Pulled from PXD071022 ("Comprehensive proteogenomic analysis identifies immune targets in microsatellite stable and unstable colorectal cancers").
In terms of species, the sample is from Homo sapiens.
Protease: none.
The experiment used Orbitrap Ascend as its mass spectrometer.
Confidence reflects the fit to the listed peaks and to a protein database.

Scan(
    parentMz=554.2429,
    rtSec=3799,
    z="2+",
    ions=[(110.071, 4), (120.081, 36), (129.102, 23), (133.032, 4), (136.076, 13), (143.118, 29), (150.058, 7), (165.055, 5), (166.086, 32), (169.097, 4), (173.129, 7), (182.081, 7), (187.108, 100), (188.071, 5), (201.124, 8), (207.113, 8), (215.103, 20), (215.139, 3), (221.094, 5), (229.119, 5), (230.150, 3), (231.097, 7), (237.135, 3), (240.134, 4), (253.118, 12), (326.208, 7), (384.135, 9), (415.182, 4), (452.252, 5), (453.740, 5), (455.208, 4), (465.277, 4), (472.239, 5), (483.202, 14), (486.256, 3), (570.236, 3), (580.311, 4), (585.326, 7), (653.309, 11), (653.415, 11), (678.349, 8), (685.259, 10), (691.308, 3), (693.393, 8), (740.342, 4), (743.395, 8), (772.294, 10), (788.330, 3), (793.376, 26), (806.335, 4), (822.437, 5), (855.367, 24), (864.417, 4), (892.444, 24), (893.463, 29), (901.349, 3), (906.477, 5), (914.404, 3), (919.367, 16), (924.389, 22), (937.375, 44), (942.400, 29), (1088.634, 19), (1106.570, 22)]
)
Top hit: AVMDHVSDSF
Probability correct: 99%
Formula: C47H70N12O17S | Bonds covered: 7 of 9 | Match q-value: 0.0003 | Source protein: Catenin alpha-1 (CTNNA1, P35221)
Peaks accounted for: 937.375 (y8+), 120.081 (F immonium), 166.086 (y1+), 143.118 (a2+), 942.400 (b9+), 855.367 (b8+), 924.389 (b9-H2O+), 919.367 (y8-H2O+), 483.202 (internal-VMDH), 253.118 (y2+), 653.309 (b6+), 384.135 (internal-MDH), 740.342 (b7+), 806.335 (y7+), 110.071 (H immonium), 788.330 (y7-H2O+), 914.404 (a9+), 691.308 (y6+)
Probably co-isolated: DVAEIQTKGF/2 at m/z 554.29, with 215.103 (b2+), 415.182 (b4+), 452.252 (y4+), 580.311 (y5+), 693.393 (y6+), 822.437 (y7+)